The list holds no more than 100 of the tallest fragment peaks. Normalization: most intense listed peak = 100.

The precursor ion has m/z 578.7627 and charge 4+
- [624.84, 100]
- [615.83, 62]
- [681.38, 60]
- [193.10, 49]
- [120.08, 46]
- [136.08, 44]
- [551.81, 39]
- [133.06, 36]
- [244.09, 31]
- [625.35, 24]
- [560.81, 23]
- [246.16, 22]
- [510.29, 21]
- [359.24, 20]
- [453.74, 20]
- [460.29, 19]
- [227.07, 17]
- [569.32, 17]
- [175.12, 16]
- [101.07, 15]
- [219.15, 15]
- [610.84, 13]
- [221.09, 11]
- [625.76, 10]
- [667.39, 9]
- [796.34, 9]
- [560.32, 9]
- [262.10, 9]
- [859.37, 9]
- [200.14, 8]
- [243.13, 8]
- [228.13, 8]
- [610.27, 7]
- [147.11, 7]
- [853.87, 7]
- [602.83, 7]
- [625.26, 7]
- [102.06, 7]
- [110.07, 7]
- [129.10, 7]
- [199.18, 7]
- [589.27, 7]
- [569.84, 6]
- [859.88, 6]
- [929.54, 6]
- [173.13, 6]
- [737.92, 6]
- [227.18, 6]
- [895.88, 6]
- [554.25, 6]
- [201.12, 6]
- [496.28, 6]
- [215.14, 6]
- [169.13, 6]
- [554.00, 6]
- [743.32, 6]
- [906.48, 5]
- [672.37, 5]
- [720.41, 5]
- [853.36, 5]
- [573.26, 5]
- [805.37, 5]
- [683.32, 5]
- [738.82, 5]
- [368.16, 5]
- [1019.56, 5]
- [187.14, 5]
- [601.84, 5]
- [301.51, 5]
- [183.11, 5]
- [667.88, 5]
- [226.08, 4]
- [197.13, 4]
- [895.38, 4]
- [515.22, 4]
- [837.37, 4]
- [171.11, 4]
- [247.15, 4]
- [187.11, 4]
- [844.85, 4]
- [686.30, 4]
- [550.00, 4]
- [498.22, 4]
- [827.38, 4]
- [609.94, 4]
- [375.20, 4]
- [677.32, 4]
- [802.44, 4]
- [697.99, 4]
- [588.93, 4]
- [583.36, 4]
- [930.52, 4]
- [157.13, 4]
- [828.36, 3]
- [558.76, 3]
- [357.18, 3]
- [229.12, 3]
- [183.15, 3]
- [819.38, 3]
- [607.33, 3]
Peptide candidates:
1. GYFVQPTVFGDVQDNM(ox)TIAR and a calcium ion in place of two protons (+37.947 Da), position not fixed by the fragments, 40%
Measured neutral mass: 2311.022 Da
Marked peaks:
  101.07 immonium Q
  120.08 immonium F
  136.08 immonium Y
  175.12 y(1)
  193.10 a(2)
  221.09 b(2)
  246.16 y(2)
  359.24 y(3)
  368.16 b(3)
  460.29 y(4)
  607.33 y(5)
  819.38 y(7)-NH3

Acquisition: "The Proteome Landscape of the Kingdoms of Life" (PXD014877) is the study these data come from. The sample: organism: Gallus gallus; fraction: high-pH fraction 7. The protein sample was treated with trypsin for digestion. Fragment spectra were generated by HCD and measured on Q Exactive.